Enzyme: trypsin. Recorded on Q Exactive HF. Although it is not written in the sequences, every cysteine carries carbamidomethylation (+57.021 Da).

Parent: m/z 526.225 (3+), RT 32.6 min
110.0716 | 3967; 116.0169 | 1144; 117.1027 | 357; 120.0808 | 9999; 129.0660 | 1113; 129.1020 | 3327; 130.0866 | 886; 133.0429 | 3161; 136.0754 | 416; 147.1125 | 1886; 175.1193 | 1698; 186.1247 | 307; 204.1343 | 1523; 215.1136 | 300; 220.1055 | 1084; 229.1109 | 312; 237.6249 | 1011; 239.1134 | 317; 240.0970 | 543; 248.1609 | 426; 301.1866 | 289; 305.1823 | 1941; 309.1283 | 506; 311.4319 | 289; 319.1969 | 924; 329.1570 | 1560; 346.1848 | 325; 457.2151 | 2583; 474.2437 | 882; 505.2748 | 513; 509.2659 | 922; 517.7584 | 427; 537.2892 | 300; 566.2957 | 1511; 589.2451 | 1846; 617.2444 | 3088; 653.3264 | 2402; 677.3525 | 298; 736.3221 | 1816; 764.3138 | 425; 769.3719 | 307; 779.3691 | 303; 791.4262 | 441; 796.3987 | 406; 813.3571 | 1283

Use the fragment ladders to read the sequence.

The precursor sits at m/z 526.225 with charge 3+, so the neutral mass is 1575.653 Da.

y series | from C-terminus | start H2O + H+ (19.018):
y1 147.1125: +128.0947 = K
y2 204.1343: +57.0218 = G
y3 305.1823: +101.0480 = T
y5 509.2659: +204.0836 = a mass that would fit F + G
y6 566.2957: +57.0298 = G
y7 653.3264: +87.0307 = S
y8 813.3571: +160.0307 = C(+57.02)
Final y -> MH+: 763.30 = an open gap

b-ion ladder, read starting at the N-terminus, from a single proton (1.007):
b 329.1570: +328.1497 = an open gap
b 457.2151: +128.0581 = Q
b 617.2444: +160.0293 = C(+57.02)
b 764.3138: +147.0694 = F

So far the sequence reads (328.1497 Da)QCFCSG(204.0836 Da)TGK, with masses in place of the unread parts.

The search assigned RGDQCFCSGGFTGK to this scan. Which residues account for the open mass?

328.1497: RGD, 328.150 by calculation
204.0836: GF, 204.090 by calculation
Its calculated mass is 1575.656 Da, and the precursor gives 1575.653.

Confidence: 0.99
Fragment assignments:
120.0808	imm. F
129.1020	y1-H2O
130.0866	y1-NH3
133.0429	imm. C(cam)
147.1125	y1
186.1247	y2-H2O
204.1343	y2
220.1055	b4-H2O++
229.1109	b4++
305.1823	y3
309.1283	b5++
329.1570	b3
457.2151	b4
509.2659	y5
566.2957	y6
617.2444	b5
653.3264	y7
736.3221	a6
764.3138	b6
813.3571	y8